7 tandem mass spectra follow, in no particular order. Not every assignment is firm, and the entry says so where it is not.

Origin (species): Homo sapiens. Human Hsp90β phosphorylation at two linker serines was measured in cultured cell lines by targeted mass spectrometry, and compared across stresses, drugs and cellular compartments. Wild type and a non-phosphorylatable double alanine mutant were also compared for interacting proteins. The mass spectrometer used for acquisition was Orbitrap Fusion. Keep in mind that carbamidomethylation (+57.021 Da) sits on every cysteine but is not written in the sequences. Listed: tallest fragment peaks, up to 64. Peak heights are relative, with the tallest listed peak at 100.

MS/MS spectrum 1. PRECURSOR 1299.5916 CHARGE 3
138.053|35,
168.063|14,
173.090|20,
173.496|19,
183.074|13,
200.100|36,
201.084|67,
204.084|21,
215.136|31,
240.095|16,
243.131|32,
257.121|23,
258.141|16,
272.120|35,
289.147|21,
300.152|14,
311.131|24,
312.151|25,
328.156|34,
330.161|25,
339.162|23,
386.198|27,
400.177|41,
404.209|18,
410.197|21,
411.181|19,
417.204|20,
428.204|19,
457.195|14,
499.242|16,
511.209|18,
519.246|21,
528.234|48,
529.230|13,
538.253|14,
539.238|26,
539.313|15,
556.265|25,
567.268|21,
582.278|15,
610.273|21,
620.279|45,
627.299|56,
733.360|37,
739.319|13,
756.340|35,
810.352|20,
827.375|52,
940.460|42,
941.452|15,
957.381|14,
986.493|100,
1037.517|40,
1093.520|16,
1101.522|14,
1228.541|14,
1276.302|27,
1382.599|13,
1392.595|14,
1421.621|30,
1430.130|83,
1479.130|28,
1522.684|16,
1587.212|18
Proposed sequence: unknown
Neutral mass: 3895.753 Da

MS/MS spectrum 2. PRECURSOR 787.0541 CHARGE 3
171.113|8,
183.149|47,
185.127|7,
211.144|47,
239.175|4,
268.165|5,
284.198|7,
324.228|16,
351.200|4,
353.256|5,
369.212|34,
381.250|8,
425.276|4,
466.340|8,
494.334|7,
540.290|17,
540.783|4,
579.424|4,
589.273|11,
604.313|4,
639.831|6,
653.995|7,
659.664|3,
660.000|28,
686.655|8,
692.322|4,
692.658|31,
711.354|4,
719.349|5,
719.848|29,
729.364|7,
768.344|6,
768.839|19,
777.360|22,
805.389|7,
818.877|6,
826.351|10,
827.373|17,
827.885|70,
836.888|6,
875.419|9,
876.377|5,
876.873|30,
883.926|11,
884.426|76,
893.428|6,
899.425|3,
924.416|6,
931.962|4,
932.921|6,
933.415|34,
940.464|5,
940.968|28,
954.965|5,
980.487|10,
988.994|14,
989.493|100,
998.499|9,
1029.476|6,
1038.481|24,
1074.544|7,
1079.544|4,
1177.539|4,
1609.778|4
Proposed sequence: LGLPLLTDCAQPSR[Label:13C(6)15N(4)]PHGS[Phospho]PSR[Label:13C(6)15N(4)]
Assignment confidence: very likely
Theoretical neutral mass: 2358.1419 Da
Neutral mass: 2358.140 Da
Peak assignments: 185.13 [y(1)], 369.21 [y(3)], 1177.54 [y(10)], 589.27 [y(10)(2+)], 768.84 [y(13)(2+)], 826.35 [y(14)(2+)], 876.87 [y(15)(2+)], 933.42 [y(16)(2+)], 1038.48 [y(18)(2+)], 692.66 [y(18)(3+)], 171.11 [b(2)], 284.20 [b(3)], 381.25 [b(4)], 494.33 [b(5)], 351.20 [y(3)-18], 729.36 [y(7)-98], 540.29 [y(10)-98(2+)], 604.31 [y(11)-98(2+)], 639.83 [y(12)-98(2+)], 719.85 [y(13)-98(2+)], 777.36 [y(14)-98(2+)], 827.89 [y(15)-98(2+)], 884.43 [y(16)-98(2+)], 924.42 [y(16)-18(2+)], 940.97 [y(17)-98(2+)], 989.49 [y(18)-98(2+)], 1029.48 [y(18)-18(2+)], 1074.54 [y(20)-98(2+)], 353.26 [a(4)], 466.34 [a(5)], 183.15 [internal-LP-28], 211.14 [internal-LP], 268.17 [internal-GLP], 324.23 [internal-LPL], 425.28 [internal-PLLT], 540.78 [y(10)-98(2+)+i]

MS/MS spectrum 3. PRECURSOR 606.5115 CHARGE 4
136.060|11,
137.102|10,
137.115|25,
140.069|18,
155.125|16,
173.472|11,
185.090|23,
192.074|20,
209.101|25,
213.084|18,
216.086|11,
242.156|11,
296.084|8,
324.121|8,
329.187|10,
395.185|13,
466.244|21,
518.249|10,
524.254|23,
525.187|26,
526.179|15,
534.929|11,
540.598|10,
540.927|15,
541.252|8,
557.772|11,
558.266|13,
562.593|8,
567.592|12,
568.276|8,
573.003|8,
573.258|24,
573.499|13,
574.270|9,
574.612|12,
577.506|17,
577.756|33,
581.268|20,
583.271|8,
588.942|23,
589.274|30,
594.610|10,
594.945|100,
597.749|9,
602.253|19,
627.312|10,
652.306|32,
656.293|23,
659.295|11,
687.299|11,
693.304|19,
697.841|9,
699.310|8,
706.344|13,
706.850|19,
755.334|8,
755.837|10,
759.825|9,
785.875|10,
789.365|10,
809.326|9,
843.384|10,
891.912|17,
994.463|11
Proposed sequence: QTES[Phospho]DPDADR[Label:13C(6)15N(4)]TTLNHADHSSK[Label:13C(6)15N(2)]
Assignment confidence: very likely
Other possibilities: QT[Phospho]ESDPDADR[Label:13C(6)15N(4)]TTLNHADHSSK[Label:13C(6)15N(2)] (long shot)
Same sequence; the site is what is uncertain.
Theoretical neutral mass: 2422.0153 Da
Neutral mass: 2422.017 Da
Peak assignments for the leading candidate: 155.13 [y(1)], 242.16 [y(2)], 329.19 [y(3)], 466.24 [y(4)], 581.27 [y(5)], 652.31 [y(6)], 789.37 [y(7)], 395.19 [y(7)(2+)], 785.88 [y(14)(2+)], 524.25 [y(14)(3+)], 843.38 [y(15)(2+)], 562.59 [y(15)(3+)], 891.91 [y(16)(2+)], 594.95 [y(16)(3+)], 137.12 [y(1)-18], 213.08 [b(2)-17], 324.12 [internal-HAD]

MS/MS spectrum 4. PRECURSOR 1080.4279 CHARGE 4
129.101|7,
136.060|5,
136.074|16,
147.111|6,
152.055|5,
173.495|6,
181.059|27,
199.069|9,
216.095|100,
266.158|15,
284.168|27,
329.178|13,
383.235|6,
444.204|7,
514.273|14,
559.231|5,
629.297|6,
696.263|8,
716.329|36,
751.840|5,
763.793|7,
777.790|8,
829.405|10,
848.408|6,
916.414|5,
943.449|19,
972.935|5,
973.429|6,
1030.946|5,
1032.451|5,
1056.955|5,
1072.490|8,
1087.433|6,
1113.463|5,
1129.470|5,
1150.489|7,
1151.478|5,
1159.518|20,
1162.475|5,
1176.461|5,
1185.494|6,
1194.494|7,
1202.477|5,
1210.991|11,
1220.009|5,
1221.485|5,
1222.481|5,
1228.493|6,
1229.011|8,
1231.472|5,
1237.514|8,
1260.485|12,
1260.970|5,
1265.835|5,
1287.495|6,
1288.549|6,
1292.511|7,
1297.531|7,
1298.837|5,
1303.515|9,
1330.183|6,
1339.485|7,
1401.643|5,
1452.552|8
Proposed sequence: SQLDDCPRDSGCYISS[Phospho]GNS[Phospho]DNGKEDLESENLSDMVHK
Assignment confidence: toss-up
Other possibilities: SQLDDCPRDSGCYIS[Phospho]SGNS[Phospho]DNGKEDLESENLSDMVHK (long shot); SQLDDCPRDSGCYIS[Phospho]S[Phospho]GNSDNGKEDLESENLSDMVHK (long shot)
Same sequence; the site is what is uncertain.
Neutral mass: 4317.682 Da
Peak assignments for the leading candidate: 147.11 [y(1)], 284.17 [y(2)], 383.24 [y(3)], 514.27 [y(4)], 629.30 [y(5)], 716.33 [y(6)], 829.41 [y(7)], 943.45 [y(8)], 1072.49 [y(9)], 1159.52 [y(10)], 1288.55 [y(11)], 1401.64 [y(12)], 972.94 [y(17)(2+)], 216.10 [b(2)], 329.18 [b(3)], 444.20 [b(4)], 559.23 [b(5)], 1087.43 [b(9)], 1231.47 [b(11)], 696.26 [b(12)(2+)], 777.79 [b(13)(2+)], 129.10 [y(1)-18], 266.16 [y(2)-18], 1162.48 [y(20)-17(2+)], 1150.49 [y(21)-98(2+)], 199.07 [b(2)-17], 136.07 [immonium Y], 973.43 [y(17)(2+)+i]

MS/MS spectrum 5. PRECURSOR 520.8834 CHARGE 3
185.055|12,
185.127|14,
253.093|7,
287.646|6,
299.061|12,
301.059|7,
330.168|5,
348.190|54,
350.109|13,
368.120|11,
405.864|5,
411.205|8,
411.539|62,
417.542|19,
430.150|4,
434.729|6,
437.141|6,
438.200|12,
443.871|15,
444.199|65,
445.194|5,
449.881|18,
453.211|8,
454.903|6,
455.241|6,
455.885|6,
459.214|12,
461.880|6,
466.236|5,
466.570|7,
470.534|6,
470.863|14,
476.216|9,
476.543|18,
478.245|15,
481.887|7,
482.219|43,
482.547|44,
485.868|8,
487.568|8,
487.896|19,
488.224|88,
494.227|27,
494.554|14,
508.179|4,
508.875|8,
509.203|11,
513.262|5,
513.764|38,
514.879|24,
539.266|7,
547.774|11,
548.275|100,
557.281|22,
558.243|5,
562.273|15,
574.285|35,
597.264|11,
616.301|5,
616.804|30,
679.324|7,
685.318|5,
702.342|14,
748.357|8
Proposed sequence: DDHS[Phospho]ASR[Label:13C(6)15N(4)]QPEYR[Label:13C(6)15N(4)]
Assignment confidence: near certain
Theoretical neutral mass: 1559.6269 Da
Neutral mass: 1559.628 Da
Peak assignments: 185.13 [y(1)], 348.19 [y(2)], 574.29 [y(4)], 287.65 [y(4)(2+)], 702.34 [y(5)], 434.73 [y(6)(2+)], 478.25 [y(7)(2+)], 513.76 [y(8)(2+)], 597.26 [y(9)(2+)], 444.20 [y(10)(3+)], 482.55 [y(11)(3+)], 368.12 [b(3)], 430.15 [b(7)(2+)], 459.21 [y(3)-18], 685.32 [y(5)-17], 548.28 [y(9)-98(2+)], 616.80 [y(10)-98(2+)], 350.11 [b(3)-18], 437.14 [b(4)-98], 508.18 [b(5)-98], 445.19 [b(8)-98(2+)], 558.24 [b(10)-98(2+)], 488.22 [prec-98(3+)], 514.88 [prec-18(3+)], 253.09 [internal-DH]

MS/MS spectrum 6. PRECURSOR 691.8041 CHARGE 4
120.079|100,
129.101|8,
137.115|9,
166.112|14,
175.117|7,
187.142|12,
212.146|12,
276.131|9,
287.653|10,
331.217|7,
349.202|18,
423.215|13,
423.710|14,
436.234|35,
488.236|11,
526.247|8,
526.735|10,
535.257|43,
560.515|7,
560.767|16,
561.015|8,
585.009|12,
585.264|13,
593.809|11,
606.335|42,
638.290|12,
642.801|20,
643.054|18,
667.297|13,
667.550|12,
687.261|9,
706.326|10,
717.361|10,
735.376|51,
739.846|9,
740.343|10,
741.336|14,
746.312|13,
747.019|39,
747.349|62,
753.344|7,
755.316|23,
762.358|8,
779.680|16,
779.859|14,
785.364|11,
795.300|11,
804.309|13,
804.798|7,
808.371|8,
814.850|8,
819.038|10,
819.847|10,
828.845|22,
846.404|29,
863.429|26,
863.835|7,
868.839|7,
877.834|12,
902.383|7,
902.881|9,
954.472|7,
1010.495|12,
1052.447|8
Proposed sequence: unknown
Neutral mass: 2763.187 Da

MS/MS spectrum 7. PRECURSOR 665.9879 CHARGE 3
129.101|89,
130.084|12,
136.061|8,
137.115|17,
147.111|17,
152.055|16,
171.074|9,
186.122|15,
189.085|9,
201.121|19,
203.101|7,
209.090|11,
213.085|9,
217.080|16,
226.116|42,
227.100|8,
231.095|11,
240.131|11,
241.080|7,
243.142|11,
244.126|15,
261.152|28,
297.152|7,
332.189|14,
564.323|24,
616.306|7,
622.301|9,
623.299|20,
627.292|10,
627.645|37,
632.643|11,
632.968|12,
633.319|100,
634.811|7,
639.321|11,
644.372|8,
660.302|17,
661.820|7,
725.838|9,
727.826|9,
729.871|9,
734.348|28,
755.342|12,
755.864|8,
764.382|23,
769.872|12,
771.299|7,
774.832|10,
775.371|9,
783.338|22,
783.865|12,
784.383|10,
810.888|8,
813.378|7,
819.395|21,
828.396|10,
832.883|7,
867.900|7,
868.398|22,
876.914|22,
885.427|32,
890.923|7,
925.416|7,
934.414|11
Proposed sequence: KNQS[Phospho]SEDILRDAQVANK
Assignment confidence: likely
Other possibilities: KNQSS[Phospho]EDILRDAQVANK (long shot)
Same sequence; the site is what is uncertain.
Neutral mass: 1994.942 Da
Peak assignments for the leading candidate: 147.11 [y(1)], 261.15 [y(2)], 332.19 [y(3)], 564.32 [y(10)(2+)], 729.87 [y(13)(2+)], 813.38 [y(14)(2+)], 934.41 [y(16)(2+)], 243.14 [b(2)], 783.34 [b(13)(2+)], 832.88 [b(14)(2+)], 868.40 [b(15)(2+)], 925.42 [b(16)(2+)], 129.10 [y(1)-18], 130.08 [y(1)-17], 244.13 [y(2)-17], 764.38 [y(14)-98(2+)], 885.43 [y(16)-98(2+)], 226.12 [b(2)-17], 634.81 [b(11)-98(2+)], 734.35 [b(13)-98(2+)], 774.83 [b(13)-17(2+)], 819.40 [b(15)-98(2+)], 633.32 [prec-98(3+)], 660.30 [prec-17(3+)], 189.09 [internal-SE-28], 217.08 [internal-SE]